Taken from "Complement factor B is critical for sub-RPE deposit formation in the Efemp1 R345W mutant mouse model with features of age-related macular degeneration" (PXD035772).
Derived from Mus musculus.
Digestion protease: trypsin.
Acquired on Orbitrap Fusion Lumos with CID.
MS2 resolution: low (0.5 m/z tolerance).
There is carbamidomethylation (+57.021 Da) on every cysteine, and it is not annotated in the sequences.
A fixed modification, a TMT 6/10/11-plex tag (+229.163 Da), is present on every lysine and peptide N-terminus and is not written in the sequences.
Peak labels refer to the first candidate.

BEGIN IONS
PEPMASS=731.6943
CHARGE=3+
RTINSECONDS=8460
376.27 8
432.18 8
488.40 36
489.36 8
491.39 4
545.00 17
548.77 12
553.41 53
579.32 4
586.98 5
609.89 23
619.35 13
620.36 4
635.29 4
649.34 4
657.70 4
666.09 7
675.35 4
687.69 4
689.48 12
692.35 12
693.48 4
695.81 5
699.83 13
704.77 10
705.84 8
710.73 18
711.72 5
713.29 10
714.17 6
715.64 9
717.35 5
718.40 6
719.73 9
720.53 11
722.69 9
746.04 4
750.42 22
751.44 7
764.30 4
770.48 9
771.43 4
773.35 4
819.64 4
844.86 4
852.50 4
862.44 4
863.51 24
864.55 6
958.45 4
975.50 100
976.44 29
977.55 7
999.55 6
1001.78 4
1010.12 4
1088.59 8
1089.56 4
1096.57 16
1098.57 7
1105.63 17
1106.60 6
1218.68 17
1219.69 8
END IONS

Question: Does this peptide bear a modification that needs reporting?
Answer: The answer is no.

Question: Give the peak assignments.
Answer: y_8 = 975.50, b_7^2+ = 553.41, y_8^2+ = 488.40, y_8 13C = 976.44, b_5 = 863.51, b_8^2+ = 609.89, b_4 = 750.42, b_8 = 1218.68, y_9^2+ = 545.00, b_7 = 1105.63, b_3 = 619.35, b_10^2+ = 715.64, y_12^2+ = 722.69, y_9 = 1088.59, b_8 13C = 1219.69, b_4 13C = 751.44, y_11^2+ = 666.09, b_5 13C = 864.55, b_7 13C = 1106.60, y_5 = 649.34, b_3 13C = 620.36, b_2 = 491.39, y_6 = 764.30, y_9 13C = 1089.56, b_15^2+ = 1010.12

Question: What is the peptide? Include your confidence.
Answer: FNQMLNQIPNDYHSSR (prob. 0.99)

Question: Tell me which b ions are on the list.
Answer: b2, b3, b4, b5, b7, b8, b10 and b15.

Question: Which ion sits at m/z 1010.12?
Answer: m/z 1010.12, ion b_15^2+, the first 15 residues (FNQMLNQIPNDYHSS), charge 2+.